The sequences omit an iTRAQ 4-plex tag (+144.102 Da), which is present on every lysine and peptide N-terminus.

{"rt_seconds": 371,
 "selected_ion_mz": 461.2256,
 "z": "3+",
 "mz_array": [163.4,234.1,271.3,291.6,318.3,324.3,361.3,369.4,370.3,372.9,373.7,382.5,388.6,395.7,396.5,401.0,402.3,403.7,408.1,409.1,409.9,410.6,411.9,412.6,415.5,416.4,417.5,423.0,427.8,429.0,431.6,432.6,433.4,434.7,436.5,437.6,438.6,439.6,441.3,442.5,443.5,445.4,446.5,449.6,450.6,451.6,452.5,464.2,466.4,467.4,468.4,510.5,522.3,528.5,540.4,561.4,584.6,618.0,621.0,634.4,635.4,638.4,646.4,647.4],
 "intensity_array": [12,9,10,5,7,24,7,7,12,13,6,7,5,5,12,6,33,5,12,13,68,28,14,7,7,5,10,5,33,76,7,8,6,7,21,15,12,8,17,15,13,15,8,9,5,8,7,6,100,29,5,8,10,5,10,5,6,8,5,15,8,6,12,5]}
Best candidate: RRT[Phospho]PT[Phospho]PPPR, probability 80%
Observed mass: 1380.655 Da
Marked peaks:
* 234.1 = y(4)²⁺
* 324.3 = y(5)²⁺
* 372.9 = y(6)²⁺
* 409.9 = b(5)-H3PO4²⁺
* 429.0 = prec-H3PO4³⁺
* 466.4 = y(4)
* 467.4 = y(4) isotope
* 540.4 = b(3)-H3PO4
* 638.4 = b(3)
* 646.4 = y(6)-H3PO4

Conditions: In terms of species, the sample is from Homo sapiens. The protease used was trypsin. The instrument was LTQ Orbitrap Velos. Expect fragment mass errors of up to 0.5 m/z.